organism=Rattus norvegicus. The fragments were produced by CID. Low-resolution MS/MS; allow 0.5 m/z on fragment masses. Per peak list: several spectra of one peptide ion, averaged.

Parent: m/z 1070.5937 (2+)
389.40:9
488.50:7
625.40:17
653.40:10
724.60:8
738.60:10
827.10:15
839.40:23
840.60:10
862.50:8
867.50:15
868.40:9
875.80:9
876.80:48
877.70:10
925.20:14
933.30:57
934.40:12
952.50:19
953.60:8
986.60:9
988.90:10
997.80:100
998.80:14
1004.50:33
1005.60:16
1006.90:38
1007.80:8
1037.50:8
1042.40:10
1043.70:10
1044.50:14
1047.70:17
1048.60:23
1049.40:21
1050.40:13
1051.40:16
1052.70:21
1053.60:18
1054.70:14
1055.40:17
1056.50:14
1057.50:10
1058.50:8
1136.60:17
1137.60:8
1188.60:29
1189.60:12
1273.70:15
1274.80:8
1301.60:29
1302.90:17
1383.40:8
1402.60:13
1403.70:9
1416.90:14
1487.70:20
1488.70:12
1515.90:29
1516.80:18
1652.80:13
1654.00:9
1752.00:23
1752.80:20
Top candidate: KYVYVADILAHEIHVLEK (prob. 99%)
Calculated monoisotopic mass: 2139.1728 Da
Intensity explained: 75%
Bonds covered: 14 of 17
Species: Rattus norvegicus
Residues the ladder does not order: Y4-V5, L9-A10, E17-K18
Marked peaks: 997.80: b17^2 or y17-H2O^2, 933.30: b16^2, 876.80: b15^2, 1006.90: y17^2, 1004.50: y8, 1515.90: b13, 1188.60: y10, 1301.60: y11, 839.40: b7, 1752.00: b15, 1048.60: b9-NH3, 1752.80: b15+i, 1487.70: y13, 952.50: b8, 1516.80: b13+i, 1136.60: b10, 625.40: y5, 1047.70: b9-H2O, 1005.60: y8+i, 1273.70: b11, 827.10: b14^2, 867.50: y7, 925.20: y16^2, 1416.90: y12, 1402.60: b12, 1652.80: b14, 1488.70: y13+i, 1189.60: y10+i, 653.40: b5, 738.60: y6, 840.60: b7+i, 1403.70: b12+i, 389.40: y3, 875.80: y15^2, 868.40: y7+i, 1654.00: b14+i, 986.60: y8-H2O, 1274.80: b11+i, 953.60: b8+i, 1137.60: b10+i, 724.60: b6, 1037.50: a9, 488.50: y4